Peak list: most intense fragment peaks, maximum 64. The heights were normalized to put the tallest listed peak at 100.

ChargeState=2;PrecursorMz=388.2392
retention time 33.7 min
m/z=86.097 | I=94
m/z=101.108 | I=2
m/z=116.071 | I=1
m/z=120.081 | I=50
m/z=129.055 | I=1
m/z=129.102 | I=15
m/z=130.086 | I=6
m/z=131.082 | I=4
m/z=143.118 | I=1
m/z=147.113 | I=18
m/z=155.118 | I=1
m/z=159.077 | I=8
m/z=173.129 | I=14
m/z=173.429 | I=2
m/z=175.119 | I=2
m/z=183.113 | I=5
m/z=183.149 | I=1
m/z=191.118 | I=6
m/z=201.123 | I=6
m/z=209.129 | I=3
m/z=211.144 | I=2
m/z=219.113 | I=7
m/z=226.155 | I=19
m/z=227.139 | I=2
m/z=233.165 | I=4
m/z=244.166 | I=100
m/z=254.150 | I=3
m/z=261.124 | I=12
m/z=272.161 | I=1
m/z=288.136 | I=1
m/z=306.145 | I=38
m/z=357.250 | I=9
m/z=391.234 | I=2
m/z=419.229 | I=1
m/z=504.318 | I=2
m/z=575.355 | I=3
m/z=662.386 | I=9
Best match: ISAFLPK
Chance of being right: 0.99
Modified residues: none; Backbone bonds with an ion: 6 of 6; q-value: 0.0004; Protein: PCI domain-containing protein (BVRB_005460, A0A0J8B3L8); Residues: 84-90; Taxon: Beta vulgaris; Stretches of unproven order: none
Peak annotations:
m/z=86.097 | I=94 | ann=immonium L/I
m/z=101.108 | I=2 | ann=immonium K
m/z=116.071 | I=1 | ann=?
m/z=120.081 | I=50 | ann=immonium F
m/z=129.055 | I=1 | ann=?
m/z=129.102 | I=15 | ann=y1-H2O
m/z=130.086 | I=6 | ann=y1-NH3
m/z=131.082 | I=4 | ann=int. SA-CO
m/z=143.118 | I=1 | ann=?
m/z=147.113 | I=18 | ann=y1
m/z=155.118 | I=1 | ann=?
m/z=159.077 | I=8 | ann=int. SA
m/z=173.129 | I=14 | ann=a2
m/z=173.429 | I=2 | ann=?
m/z=175.119 | I=2 | ann=?
m/z=183.113 | I=5 | ann=b2-H2O
m/z=183.149 | I=1 | ann=int. LP-CO
m/z=191.118 | I=6 | ann=int. AF-CO
m/z=201.123 | I=6 | ann=b2
m/z=209.129 | I=3 | ann=?
m/z=211.144 | I=2 | ann=int. LP
m/z=219.113 | I=7 | ann=int. AF
m/z=226.155 | I=19 | ann=y2-H2O
m/z=227.139 | I=2 | ann=y2-NH3
m/z=233.165 | I=4 | ann=?
m/z=244.166 | I=100 | ann=y2
m/z=254.150 | I=3 | ann=b3-H2O
m/z=261.124 | I=12 | ann=?
m/z=272.161 | I=1 | ann=b3
m/z=288.136 | I=1 | ann=int. SAF-H2O
m/z=306.145 | I=38 | ann=int. SAF
m/z=357.250 | I=9 | ann=y3
m/z=391.234 | I=2 | ann=a4
m/z=419.229 | I=1 | ann=b4
m/z=504.318 | I=2 | ann=y4
m/z=575.355 | I=3 | ann=y5
m/z=662.386 | I=9 | ann=y6

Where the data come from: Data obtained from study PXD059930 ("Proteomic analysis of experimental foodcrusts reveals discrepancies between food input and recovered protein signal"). Proteins were digested with trypsin. MS instrument: Orbitrap Fusion | fragmentation: HCD.